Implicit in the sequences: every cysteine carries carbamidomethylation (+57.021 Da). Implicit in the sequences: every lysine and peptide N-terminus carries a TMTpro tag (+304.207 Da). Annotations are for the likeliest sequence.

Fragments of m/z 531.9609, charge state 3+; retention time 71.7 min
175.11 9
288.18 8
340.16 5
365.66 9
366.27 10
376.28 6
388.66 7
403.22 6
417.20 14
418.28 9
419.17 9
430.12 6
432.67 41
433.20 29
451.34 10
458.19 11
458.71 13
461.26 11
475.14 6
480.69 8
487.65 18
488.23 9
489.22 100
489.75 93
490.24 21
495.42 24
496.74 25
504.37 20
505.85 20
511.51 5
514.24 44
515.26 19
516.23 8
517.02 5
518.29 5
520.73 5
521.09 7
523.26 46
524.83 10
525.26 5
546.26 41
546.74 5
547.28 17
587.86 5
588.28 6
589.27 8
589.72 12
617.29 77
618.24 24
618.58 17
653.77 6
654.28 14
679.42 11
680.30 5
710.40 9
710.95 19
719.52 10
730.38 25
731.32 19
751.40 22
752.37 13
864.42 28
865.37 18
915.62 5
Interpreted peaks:
mz,ion
175.11,y1 +R
288.18,y2 +L
417.20,y3 +E
546.26,y4 +E
617.29,y5 +A
730.38,y6 +I
365.66,y6^2
751.40,b4
864.42,b5 +L
432.67,b5^2
489.22,b6^2 +I
524.83,b7^2 +A
589.27,b8^2 +E
654.28,b9^2 +E
710.40,b10^2 +L
618.24,y5+i
752.37,b4+i
865.37,b5+i
First choice: ETSELIAEELR
Est. probability: 99%
Other possibilities: n/a
Modifications: only the fixed ones | Formula: C62[13C]7H117N15[15N]2O25 | Explained intensity: 41% | Bond coverage: 7 of 10 | Protein's organism: Streptomyces formicae | Order not fixed by the main ion series: E1-E4

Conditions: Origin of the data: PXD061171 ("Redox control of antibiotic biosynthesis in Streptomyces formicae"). Taxonomy: Streptomyces formicae. Experimental condition: material: whole-cell biomass; medium: SFM agar; time: 5 days growth. Digestion: trypsin. Instrument = Orbitrap Eclipse; fragmentation = CID. MS2 resolution: low (0.5 m/z tolerance).